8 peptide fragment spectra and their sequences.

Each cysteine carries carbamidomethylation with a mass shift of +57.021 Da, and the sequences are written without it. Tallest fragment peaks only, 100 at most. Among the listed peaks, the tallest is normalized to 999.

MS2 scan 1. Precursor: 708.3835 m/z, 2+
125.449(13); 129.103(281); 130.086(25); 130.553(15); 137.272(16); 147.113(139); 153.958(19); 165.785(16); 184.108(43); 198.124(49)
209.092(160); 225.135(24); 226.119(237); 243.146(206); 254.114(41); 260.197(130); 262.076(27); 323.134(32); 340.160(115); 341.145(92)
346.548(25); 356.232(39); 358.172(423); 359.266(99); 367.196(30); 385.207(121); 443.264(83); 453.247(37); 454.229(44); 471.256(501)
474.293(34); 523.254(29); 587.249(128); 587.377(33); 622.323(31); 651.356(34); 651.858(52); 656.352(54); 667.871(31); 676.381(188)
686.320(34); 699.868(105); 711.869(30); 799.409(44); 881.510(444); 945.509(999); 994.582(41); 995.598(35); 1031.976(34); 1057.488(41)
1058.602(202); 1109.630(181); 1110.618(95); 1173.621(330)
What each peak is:
- 147.113: y1+
- 260.197: y2+
- 359.266: y3+
- 474.293: y4+
- 587.377: y5+
- 945.509: y8+
- 1058.602: y9+
- 1173.621: y10+
- 651.356: y11++
- 243.146: b2+
- 358.172: b3+
- 471.256: b4+
- 129.103: y1-H2O+
- 130.086: y1-NH3+
- 881.510: y8-CH4SO+
- 225.135: b2-H2O+
- 226.119: b2-NH3+
- 340.160: b3-H2O+
- 341.145: b3-NH3+
- 453.247: b4-H2O+
- 454.229: b4-NH3+
- 443.264: a4+
- 676.381: parent-CH4SO++
- 699.868: parent-NH3++
- 587.249: internal-PNM(+15.99)LD
- 686.320: internal-PNM(+15.99)LDV
- 651.858: y11++ isotope
Peptide call: NKDIPNM(+15.99)LDVLK 0.99
Theoretical neutral mass: 1414.7490 Da; Matched intensity: 80%; Protein match: Mitochondrial fission regulator 2 (MTFR2, Q6P444); Species: Homo sapiens

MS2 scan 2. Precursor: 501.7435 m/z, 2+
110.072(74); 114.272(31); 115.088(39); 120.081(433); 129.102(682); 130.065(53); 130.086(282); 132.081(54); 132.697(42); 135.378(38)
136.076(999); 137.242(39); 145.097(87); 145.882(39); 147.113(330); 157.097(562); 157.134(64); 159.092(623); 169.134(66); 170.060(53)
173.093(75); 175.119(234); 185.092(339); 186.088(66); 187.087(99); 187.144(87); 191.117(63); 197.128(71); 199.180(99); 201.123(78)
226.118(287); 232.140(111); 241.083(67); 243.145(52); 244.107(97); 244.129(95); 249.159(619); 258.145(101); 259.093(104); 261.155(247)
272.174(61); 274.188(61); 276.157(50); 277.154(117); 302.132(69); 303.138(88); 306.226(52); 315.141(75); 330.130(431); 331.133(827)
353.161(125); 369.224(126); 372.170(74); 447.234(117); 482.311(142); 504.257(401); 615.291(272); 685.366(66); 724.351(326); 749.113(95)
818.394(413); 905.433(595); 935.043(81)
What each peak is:
- 147.113: y1+
- 261.155: y2+
- 447.234: y3+
- 504.257: y4+
- 818.394: y6+
- 905.433: y7+
- 185.092: b2+
- 129.102: y1-H2O+
- 130.086: y1-NH3+
- 243.145: y2-H2O+
- 244.129: y2-NH3+
- 615.291: y5-NH3+
- 353.161: b3-H2O+
- 157.097: a2+
- 159.092: Imm-W
Peptide call: PSWQGWNK 0.99
Theoretical neutral mass: 1001.4719 Da; Matched intensity: 42%; Protein match: Calsyntenin-3 (CLSTN3, Q9BQT9); Species: Homo sapiens

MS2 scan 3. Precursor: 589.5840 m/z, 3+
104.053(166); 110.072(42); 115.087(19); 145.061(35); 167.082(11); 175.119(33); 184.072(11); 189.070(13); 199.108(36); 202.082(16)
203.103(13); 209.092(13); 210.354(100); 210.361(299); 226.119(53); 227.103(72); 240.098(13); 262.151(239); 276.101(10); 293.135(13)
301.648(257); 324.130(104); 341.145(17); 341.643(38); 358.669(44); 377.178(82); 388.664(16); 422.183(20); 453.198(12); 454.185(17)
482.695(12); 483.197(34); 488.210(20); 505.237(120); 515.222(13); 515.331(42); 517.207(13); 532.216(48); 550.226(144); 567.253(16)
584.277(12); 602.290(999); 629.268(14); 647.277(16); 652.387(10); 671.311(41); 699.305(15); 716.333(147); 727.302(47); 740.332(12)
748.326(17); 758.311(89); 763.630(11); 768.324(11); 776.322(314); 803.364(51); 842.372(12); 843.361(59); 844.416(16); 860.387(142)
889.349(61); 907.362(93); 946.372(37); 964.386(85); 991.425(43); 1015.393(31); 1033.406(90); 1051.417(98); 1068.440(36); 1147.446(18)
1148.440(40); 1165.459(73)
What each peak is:
- 175.119: y1+
- 262.151: y2+
- 377.178: y3+
- 505.237: y4+
- 602.290: y5+
- 301.648: y5++
- 716.333: y6+
- 358.669: y6++
- 803.364: y7+
- 860.387: y8+
- 991.425: y9+
- 324.130: b3+
- 550.226: b5+
- 647.277: b6+
- 776.322: b7+
- 388.664: b7++
- 907.362: b8+
- 454.185: b8++
- 964.386: b9+
- 482.695: b9++
- 1051.417: b10+
- 1165.459: b11+
- 488.210: y4-NH3+
- 584.277: y5-H2O+
- 293.135: y5-NH3++
- 699.305: y6-NH3+
- 842.372: y8-H2O+
- 843.361: y8-NH3+
- 422.183: y8-NH3++
- 532.216: b5-H2O+
- 629.268: b6-H2O+
- 758.311: b7-H2O+
- 889.349: b8-H2O+
- 946.372: b9-H2O+
- 1033.406: b10-H2O+
- 517.207: b10-H2O++
- 1147.446: b11-H2O+
- 1148.440: b11-NH3+
- 748.326: a7+
- 145.061: internal-GS
- 184.072: internal-SN-H2O
- 189.070: internal-MG
- 199.108: internal-PE-CO
- 202.082: internal-SN
- 209.092: internal-PE-H2O
- 226.119: internal-PQ
- 227.103: internal-PE
- 276.101: internal-MGS
- 341.145: internal-PQD
- 453.198: internal-PEPE
- 104.053: Imm-M
- 110.072: Imm-H
Peptide call: EGHPEPEMGSNPQDSR 0.99
Theoretical neutral mass: 1765.7326 Da; Matched intensity: 84%; Protein match: Zinc finger protein 697 (ZNF697, Q5TEC3); Species: Homo sapiens

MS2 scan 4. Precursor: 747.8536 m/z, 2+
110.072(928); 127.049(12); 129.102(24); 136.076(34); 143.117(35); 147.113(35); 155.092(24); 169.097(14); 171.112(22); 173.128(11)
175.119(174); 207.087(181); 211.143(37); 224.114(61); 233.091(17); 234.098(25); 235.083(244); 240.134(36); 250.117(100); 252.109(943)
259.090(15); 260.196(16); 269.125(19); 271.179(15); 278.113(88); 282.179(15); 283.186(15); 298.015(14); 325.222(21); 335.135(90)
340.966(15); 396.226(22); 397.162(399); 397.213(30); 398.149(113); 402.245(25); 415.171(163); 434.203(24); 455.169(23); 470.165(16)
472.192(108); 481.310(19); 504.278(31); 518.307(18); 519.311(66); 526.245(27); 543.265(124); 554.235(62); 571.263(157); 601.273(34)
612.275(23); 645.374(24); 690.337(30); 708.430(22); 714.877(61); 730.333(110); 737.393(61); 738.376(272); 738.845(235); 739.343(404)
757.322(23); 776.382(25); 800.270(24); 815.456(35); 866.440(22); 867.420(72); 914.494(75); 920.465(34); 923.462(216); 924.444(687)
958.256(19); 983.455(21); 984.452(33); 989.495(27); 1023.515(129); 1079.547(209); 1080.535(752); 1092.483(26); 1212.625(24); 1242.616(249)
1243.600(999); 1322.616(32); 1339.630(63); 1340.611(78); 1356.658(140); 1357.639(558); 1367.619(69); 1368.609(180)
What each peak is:
- 175.119: y1+
- 504.278: y4+
- 738.376: y6+
- 867.420: y7+
- 924.444: y8+
- 1023.515: y9+
- 1080.535: y10+
- 1243.600: y11+
- 1357.639: y12+
- 252.109: b2+
- 415.171: b3+
- 472.192: b4+
- 571.263: b5+
- 757.322: b7+
- 1092.483: b10+
- 1339.630: y12-H2O+
- 1340.611: y12-NH3+
- 234.098: b2-H2O+
- 235.083: b2-NH3+
- 397.162: b3-H2O+
- 398.149: b3-NH3+
- 455.169: b4-NH3+
- 554.235: b5-NH3+
- 224.114: a2+
- 543.265: a5+
- 738.845: parent-H2O++
- 739.343: parent-NH3++
- 250.117: internal-NY-CO
- 278.113: internal-NY
- 335.135: internal-NYG
- 434.203: internal-NYGV
- 110.072: Imm-H
- 136.076: Imm-Y
Peptide call: HNYGVGESFTVQ(+0.98)R 0.99
Theoretical neutral mass: 1493.6899 Da; Matched intensity: 76%

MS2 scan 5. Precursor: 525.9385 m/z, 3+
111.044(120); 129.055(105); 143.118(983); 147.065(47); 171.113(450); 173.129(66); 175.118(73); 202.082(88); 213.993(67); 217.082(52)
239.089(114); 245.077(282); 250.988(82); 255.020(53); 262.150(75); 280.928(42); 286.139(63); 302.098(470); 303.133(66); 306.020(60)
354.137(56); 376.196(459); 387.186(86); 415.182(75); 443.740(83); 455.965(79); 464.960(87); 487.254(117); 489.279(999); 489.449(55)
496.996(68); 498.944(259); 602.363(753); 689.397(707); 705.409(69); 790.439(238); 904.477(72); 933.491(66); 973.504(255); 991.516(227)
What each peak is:
- 175.118: y1+
- 262.150: y2+
- 376.196: y3+
- 489.279: y4+
- 602.363: y5+
- 689.397: y6+
- 790.439: y7+
- 904.477: y8+
- 991.516: y9+
- 171.113: b2+
- 286.139: b3+
- 415.182: b4+
- 443.740: y8-H2O++
- 973.504: y9-H2O+
- 487.254: y9-H2O++
- 143.118: a2+
- 387.186: a4+
- 202.082: internal-SN
- 217.082: internal-DQ(+0.98)-CO
- 245.077: internal-DQ(+0.98)
- 302.098: internal-DQ(+0.98)G
Peptide call: AVDQ(+0.98)GISNTSLLNSR 0.99
Theoretical neutral mass: 1574.7900 Da; Matched intensity: 81%; Protein match: Mitochondrial fission regulator 2 (MTFR2, Q6P444); Species: Homo sapiens

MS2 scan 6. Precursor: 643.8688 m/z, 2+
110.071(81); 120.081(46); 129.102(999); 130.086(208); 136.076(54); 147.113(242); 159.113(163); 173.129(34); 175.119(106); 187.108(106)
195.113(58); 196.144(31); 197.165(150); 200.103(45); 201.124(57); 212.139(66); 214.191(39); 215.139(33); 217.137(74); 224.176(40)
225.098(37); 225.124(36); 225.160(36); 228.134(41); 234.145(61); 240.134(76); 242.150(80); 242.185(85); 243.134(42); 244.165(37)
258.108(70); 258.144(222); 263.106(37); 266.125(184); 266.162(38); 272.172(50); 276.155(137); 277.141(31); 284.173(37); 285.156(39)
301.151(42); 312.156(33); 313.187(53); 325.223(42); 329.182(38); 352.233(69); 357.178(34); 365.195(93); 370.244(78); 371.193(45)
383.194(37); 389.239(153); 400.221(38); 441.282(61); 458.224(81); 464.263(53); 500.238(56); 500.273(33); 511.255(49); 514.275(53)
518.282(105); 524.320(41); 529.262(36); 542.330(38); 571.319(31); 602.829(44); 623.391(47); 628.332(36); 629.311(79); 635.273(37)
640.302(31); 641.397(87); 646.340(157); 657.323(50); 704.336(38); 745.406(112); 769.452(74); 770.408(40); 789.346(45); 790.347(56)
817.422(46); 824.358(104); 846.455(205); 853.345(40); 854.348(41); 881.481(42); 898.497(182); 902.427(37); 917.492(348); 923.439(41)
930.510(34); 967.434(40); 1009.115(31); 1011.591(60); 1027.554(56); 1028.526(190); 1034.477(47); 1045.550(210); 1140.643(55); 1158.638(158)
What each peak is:
- 147.113: y1+
- 276.155: y2+
- 389.239: y3+
- 518.282: y4+
- 646.340: y5+
- 745.406: y6+
- 846.455: y7+
- 917.492: y8+
- 1045.550: y9+
- 1158.638: y10+
- 242.185: b2+
- 370.244: b3+
- 441.282: b4+
- 542.330: b5+
- 641.397: b6+
- 769.452: b7+
- 898.497: b8+
- 1011.591: b9+
- 129.102: y1-H2O+
- 130.086: y1-NH3+
- 258.144: y2-H2O+
- 500.273: y4-H2O+
- 628.332: y5-H2O+
- 629.311: y5-NH3+
- 1028.526: y9-NH3+
- 514.275: y9-H2O++
- 224.176: b2-H2O+
- 225.160: b2-NH3+
- 352.233: b3-H2O+
- 524.320: b5-H2O+
- 623.391: b6-H2O+
- 881.481: b8-NH3+
- 214.191: a2+
- 173.129: internal-TV-CO
- 200.103: internal-QA
- 201.124: internal-TV
- 215.139: internal-EL-CO
- 225.124: internal-EL-H2O
- 228.134: internal-VQ
- 242.150: internal-LQ
- 243.134: internal-EL
- 258.108: internal-QE
- 301.151: internal-QAT
- 313.187: internal-LQA
- 329.182: internal-TVQ
- 357.178: internal-VQE
- 371.193: internal-QEL
- 400.221: internal-QATV
- 458.224: internal-TVQE
- 500.238: internal-QELQ(+0.98)
Peptide call: KLQATVQELQ(+0.98)K 0.99
Theoretical neutral mass: 1285.7242 Da; Matched intensity: 66%; Protein match: Coronin-1A (CORO1A, P31146); Species: Homo sapiens

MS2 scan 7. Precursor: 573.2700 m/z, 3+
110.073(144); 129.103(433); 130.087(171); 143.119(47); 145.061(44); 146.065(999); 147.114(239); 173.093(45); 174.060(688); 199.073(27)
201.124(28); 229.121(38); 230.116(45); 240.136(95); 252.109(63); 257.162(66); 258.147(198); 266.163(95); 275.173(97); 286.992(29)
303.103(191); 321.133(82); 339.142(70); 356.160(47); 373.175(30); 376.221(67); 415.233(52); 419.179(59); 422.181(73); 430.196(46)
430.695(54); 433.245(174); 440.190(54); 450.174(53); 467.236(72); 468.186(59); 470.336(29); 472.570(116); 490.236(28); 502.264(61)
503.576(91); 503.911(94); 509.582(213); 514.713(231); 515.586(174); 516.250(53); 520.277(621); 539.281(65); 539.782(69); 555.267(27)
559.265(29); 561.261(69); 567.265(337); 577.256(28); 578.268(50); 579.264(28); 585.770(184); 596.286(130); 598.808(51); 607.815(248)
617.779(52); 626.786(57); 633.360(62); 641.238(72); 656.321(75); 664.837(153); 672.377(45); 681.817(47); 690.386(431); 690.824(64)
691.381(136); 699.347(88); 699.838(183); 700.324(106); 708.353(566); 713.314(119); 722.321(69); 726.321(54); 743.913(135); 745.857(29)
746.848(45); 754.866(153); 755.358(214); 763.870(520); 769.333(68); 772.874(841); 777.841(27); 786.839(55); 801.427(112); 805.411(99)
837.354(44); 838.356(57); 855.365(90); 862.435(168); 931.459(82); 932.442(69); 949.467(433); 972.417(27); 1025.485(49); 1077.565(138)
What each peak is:
- 147.114: y1+
- 275.173: y2+
- 376.221: y3+
- 433.245: y4+
- 520.277: y5+
- 633.360: y6+
- 690.386: y7+
- 805.411: y8+
- 862.435: y9+
- 949.467: y10+
- 1077.565: y11+
- 539.281: y11++
- 607.815: y12++
- 664.837: y13++
- 708.353: y14++
- 472.570: y14+++
- 772.874: y15++
- 515.586: y15+++
- 174.060: b1+
- 303.103: b2+
- 641.238: b5+
- 769.333: b6+
- 514.713: b9++
- 722.321: b14++
- 129.103: y1-H2O+
- 130.087: y1-NH3+
- 257.162: y2-H2O+
- 258.147: y2-NH3+
- 415.233: y4-H2O+
- 502.264: y5-H2O+
- 672.377: y7-H2O+
- 931.459: y10-H2O+
- 932.442: y10-NH3+
- 598.808: y12-H2O++
- 656.321: y13-NH3++
- 699.347: y14-H2O++
- 699.838: y14-NH3++
- 763.870: y15-H2O++
- 838.356: b7-H2O+
- 713.314: b14-H2O++
- 777.841: b15-NH3++
- 146.065: a1+
- 567.265: parent-H2O+++
- 145.061: internal-SG
- 201.124: internal-LS
- 230.116: internal-TQ
- 252.109: internal-NH
- 266.163: internal-HK
- 321.133: internal-SNH-H2O
- 339.142: internal-SNH
- 373.175: internal-DGLS
- 467.236: internal-SNHK
- 468.186: internal-ESNH
- 110.073: Imm-H
- 539.782: y11++ isotope
Peptide call: (+42.01)-MESNHKSGDGLSGTQK 0.99
Theoretical neutral mass: 1716.7737 Da; Matched intensity: 77%; Protein match: APOBEC1 complementation factor (A1CF, Q9NQ94); Species: Homo sapiens

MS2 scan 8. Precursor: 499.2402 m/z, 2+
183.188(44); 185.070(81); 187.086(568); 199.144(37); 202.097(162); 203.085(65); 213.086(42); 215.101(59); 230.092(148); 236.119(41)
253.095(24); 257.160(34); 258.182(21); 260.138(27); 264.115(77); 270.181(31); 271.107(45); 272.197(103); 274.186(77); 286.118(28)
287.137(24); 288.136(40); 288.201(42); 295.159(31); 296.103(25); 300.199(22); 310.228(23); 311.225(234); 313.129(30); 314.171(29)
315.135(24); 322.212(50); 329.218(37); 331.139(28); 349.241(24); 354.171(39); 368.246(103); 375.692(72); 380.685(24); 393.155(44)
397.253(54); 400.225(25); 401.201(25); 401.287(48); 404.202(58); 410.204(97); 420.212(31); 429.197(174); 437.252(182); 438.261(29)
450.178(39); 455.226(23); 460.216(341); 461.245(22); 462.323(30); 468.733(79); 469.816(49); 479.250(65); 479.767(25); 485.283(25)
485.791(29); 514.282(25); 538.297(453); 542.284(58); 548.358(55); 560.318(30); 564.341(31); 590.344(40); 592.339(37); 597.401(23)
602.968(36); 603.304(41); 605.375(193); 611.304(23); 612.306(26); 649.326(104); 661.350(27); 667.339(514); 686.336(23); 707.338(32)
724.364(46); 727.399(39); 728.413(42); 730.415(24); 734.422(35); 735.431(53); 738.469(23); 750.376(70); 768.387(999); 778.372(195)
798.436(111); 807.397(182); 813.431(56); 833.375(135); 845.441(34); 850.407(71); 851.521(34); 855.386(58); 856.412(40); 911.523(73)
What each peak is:
- 274.186: y2+
- 437.252: y3+
- 538.297: y4+
- 667.339: y5+
- 768.387: y6+
- 230.092: b1+
- 331.139: b2+
- 257.160: y2-NH3+
- 649.326: y5-H2O+
- 750.376: y6-H2O+
- 375.692: y6-H2O++
- 313.129: b2-H2O+
- 202.097: a1+
Peptide call: (+43.01)-WTETYVR 0.99
Theoretical neutral mass: 996.4665 Da; Matched intensity: 35%; Protein match: Eukaryotic translation initiation factor 3 subunit B (EIF3B, P55884); Species: Homo sapiens

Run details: Sample source (organism): Homo sapiens. Peptides were generated by digestion with trypsin. Fragmented by HCD.